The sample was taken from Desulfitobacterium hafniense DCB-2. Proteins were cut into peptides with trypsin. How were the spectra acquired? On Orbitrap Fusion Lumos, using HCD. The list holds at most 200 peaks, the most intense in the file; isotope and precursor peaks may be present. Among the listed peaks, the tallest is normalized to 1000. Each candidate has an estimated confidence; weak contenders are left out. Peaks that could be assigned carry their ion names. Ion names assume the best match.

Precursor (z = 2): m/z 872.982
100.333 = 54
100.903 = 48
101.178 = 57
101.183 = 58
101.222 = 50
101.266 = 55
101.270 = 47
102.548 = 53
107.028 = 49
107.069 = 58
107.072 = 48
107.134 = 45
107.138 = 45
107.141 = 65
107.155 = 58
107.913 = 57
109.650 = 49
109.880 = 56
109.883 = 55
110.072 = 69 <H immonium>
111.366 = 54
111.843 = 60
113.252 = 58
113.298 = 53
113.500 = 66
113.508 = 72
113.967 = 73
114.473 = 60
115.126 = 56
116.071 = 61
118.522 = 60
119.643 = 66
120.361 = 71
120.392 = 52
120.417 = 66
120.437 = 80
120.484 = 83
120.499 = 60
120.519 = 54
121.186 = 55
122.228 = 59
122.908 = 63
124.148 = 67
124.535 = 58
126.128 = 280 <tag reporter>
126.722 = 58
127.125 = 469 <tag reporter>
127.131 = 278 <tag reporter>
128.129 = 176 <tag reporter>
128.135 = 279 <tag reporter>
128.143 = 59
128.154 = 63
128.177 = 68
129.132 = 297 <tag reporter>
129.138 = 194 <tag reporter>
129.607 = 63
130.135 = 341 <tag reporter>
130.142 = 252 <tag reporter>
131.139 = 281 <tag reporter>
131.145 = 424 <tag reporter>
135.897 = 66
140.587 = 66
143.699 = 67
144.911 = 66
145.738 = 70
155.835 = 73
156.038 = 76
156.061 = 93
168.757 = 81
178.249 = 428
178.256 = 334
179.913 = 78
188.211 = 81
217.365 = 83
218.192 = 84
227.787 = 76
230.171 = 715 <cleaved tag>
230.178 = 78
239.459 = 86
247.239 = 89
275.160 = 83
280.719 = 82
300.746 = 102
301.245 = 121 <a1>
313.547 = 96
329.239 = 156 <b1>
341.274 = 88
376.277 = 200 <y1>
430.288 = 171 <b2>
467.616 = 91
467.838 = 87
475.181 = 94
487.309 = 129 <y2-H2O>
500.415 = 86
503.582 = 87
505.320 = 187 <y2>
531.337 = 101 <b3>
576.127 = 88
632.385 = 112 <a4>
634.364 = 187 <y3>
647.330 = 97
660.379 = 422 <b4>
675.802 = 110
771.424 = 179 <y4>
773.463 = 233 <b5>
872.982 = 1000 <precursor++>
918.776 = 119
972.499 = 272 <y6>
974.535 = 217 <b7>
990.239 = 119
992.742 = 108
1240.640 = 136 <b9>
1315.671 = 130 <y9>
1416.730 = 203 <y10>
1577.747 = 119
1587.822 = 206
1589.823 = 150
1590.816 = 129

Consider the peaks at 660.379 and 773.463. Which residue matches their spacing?
The gap equals 113.084 and corresponds to leucine or isoleucine (L/I), which has a residue mass of 113.084.

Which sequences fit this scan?
* [+229.1629]-VTTELSNHEEK[+229.1629] (confidence 0.99)

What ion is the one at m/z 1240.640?
m/z 1240.640 = b9; the first 9 residues (VTTELSNHE), charge 1+.

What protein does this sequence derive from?
Chromosome partition protein Smc (smc, B8FRR8), residues 329 to 339.

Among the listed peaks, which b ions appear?
b1, b2, b3, b4, b5, b7 and b9.